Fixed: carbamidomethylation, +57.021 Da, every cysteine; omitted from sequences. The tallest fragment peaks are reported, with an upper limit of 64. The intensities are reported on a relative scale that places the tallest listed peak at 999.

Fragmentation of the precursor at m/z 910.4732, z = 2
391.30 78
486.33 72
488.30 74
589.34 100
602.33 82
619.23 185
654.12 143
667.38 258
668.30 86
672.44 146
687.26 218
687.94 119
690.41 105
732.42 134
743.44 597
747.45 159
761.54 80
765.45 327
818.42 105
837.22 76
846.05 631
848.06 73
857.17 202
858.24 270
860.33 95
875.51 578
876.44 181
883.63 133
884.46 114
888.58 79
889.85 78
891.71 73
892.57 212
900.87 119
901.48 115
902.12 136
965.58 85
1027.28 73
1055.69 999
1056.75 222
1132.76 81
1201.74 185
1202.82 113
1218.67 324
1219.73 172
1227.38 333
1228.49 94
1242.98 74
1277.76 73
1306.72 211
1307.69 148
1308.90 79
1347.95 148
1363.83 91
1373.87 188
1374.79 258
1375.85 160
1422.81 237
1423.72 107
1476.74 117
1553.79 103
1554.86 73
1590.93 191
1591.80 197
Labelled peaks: 391.30: y3+, 619.23: y5+, 732.42: y6+, 1055.69: y9+, 1218.67: y10+, 1476.74: y12+, 1590.93: y13+, 860.33: y14++, 602.33: b5+, 765.45: b6+, 488.30: b8++, 1201.74: b10+, 747.45: b6-H2O+, 901.48: prec-H2O++, 1056.75: y9+ M+1, 1202.82: b10+ M+1, 1219.73: y10+ M+1, 1591.80: y13+ M+1
Putative peptide: TKNEEYPLLIEVSER
Probability: 99%
Modifications: none
Elemental formula: C80H130N20O28
Error: -2.5 ppm
Explained intensity: 33%
Backbone bonds with an ion: 9 of 14
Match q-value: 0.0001
Order not shown by the fragments: P7-L8, E11-V12, S13-R15

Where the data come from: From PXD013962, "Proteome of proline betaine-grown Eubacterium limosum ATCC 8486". This one is from Eubacterium limosum. Experimental condition: strain: ATCC 8486; material: cells; medium: defined medium with 50 mM proline betaine; treatment: growth substrate proline betaine. Proteins were proteolysed with trypsin. MS used: Orbitrap Fusion. MS2 resolution: low (0.5 m/z tolerance).